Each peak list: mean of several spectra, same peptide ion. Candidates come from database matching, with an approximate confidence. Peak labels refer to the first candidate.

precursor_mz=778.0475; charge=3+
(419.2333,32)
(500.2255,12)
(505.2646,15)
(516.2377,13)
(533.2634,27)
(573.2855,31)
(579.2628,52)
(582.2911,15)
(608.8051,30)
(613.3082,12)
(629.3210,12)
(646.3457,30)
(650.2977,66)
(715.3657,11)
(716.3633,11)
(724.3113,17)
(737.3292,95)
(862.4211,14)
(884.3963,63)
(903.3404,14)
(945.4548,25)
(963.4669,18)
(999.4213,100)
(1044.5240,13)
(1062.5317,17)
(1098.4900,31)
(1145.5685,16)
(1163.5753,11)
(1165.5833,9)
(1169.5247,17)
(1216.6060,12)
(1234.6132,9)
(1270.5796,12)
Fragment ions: 419.2333 y(3) +PFR; 579.2628 y(4) +C(cam); 650.2977 y(5) +A; 737.3292 y(6) +S; 884.3963 y(7) +F; 999.4213 y(8) +D; 1098.4900 y(9) +V; 1169.5247 y(10) +A; 1270.5796 y(11) +T; 533.2634 b(5); 646.3457 b(6) +L; 862.4211 b(8) +SE; 963.4669 b(9) +T; 1062.5317 b(10) +V; 1163.5753 b(11) +T; 1234.6132 b(12) +A; 516.2377 b(5)-NH3; 629.3210 b(6)-NH3; 715.3657 b(7)-H2O; 945.4548 b(9)-H2O; 1044.5240 b(10)-H2O; 1145.5685 b(11)-H2O; 1216.6060 b(12)-H2O; 505.2646 a(5)
Proposed peptide: FGTNILSETVTAVDFSAC(cam)PFR
Estimated confidence: 99%
Not ruled out: none in contention
Chemical formula: C104H158N26O33S
Monoisotopic mass: 2331.1205 Da
Intensity explained: 82%
Order not fixed by the main ion series: F1-I5, S7-E8, P19-R21

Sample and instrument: The biological material was derived from Zea mays. Ions fragmented via CID.